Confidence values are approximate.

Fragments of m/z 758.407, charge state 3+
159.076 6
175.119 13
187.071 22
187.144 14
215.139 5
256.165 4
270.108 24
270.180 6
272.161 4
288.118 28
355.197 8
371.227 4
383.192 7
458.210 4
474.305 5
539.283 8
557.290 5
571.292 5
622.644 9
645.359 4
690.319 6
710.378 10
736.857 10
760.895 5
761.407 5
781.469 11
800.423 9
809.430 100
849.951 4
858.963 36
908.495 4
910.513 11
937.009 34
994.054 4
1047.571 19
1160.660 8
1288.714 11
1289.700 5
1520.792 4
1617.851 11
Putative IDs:
* GETIGVVPTMGALHEGHLSLVR, confident, 99%
Modified residues: none
Formula: C99H165N29O30S
Calculated mass: 2272.1998 Da
Explained intensity: 89%
Source protein: Pantothenate synthetase (panC, A1B2L1)
Position in protein: 23-44
Organism: Paracoccus denitrificans
Observed mass: 2272.199 Da
Stretches of unproven order: G1-E2, G11-A12, G16-L18, S19-V21
Peak assignments:
| m/z | ion |
|---|---|
| 175.119 | y(1) +R |
| 474.305 | y(4) +SLV |
| 781.469 | y(7) +GHL |
| 910.513 | y(8) +E |
| 1047.571 | y(9) +H |
| 1160.660 | y(10) +L |
| 1288.714 | y(12) +GA |
| 710.378 | y(13)²⁺ +M |
| 1520.792 | y(14) +T |
| 760.895 | y(14)²⁺ |
| 1617.851 | y(15) +P |
| 809.430 | y(15)²⁺ |
| 858.963 | y(16)²⁺ +V |
| 908.495 | y(17)²⁺ +V |
| 937.009 | y(18)²⁺ +G |
| 187.071 | b(2) +GE |
| 288.118 | b(3) +T |
| 557.290 | b(6) +IGV |
| 800.423 | y(15)-H2O²⁺ |
| 849.951 | y(16)-H2O²⁺ |
| 270.108 | b(3)-H2O |
| 383.192 | b(4)-H2O |
| 539.283 | b(6)-H2O |
| 159.076 | a(2) |
| 187.144 | TI-CO internal |
| 215.139 | TI internal |
| 256.165 | GVV internal |
| 270.180 | IGV internal |
| 272.161 | TIG internal |
| 371.227 | TIGV internal |
| 458.210 | PTMGA internal |
| 571.292 | PTMGAL internal |

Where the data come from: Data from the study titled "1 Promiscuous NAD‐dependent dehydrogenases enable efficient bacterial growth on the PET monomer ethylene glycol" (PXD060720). Sample origin: Paracoccus denitrificans SD1. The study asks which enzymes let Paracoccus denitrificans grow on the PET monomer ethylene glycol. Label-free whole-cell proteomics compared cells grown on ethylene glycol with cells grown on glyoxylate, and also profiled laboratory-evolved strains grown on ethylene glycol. Protein digestion was performed with trypsin. Instrument and fragmentation method: Orbitrap Exploris 480, HCD.